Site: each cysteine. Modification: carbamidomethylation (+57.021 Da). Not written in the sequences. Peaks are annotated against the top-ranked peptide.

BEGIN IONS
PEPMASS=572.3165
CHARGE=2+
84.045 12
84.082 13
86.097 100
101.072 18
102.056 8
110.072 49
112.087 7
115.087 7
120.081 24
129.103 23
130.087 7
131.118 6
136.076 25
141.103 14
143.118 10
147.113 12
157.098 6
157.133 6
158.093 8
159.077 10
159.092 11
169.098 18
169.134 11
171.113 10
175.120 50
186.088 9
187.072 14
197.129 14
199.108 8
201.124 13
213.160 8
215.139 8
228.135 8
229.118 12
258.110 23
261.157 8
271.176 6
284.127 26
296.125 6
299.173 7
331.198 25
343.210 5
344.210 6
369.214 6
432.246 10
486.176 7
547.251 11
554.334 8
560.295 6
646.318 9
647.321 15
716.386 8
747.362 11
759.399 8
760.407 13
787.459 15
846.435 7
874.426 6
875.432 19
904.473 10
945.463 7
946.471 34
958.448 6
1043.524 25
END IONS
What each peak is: 147.113 is y1, 331.198 is y3, 432.246 is y4, 787.459 is y7, 187.072 is b2, 258.110 is b3, 129.103 is y1-H2O, 130.087 is y1-NH3, 159.077 is a2, 84.045 is immonium E-H2O, 84.082 is immonium K-NH3, 86.097 is immonium L/I, 102.056 is immonium E
Proposed peptide: ADAVEILTPSK 99%
PTMs: none; Mass error: +0.1 ppm; Share of listed intensity explained: 30%; Bond coverage: 6 of 10; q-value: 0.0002; From protein: RNA methyltransferase (SRIMR7_09785, A0ABY3Z1S0); Taxon: Streptomyces rimosus; Observed mass: 1142.618 Da

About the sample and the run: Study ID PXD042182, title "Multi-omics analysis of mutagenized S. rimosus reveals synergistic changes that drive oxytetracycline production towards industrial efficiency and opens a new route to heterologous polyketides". Organism: Streptomyces rimosus subsp. rimosus. Conditions of this sample: material: cells. The proteins had been digested by trypsin. Instrument = Q Exactive HF. The software merged each recognised isotope cluster into one peak at charge 1.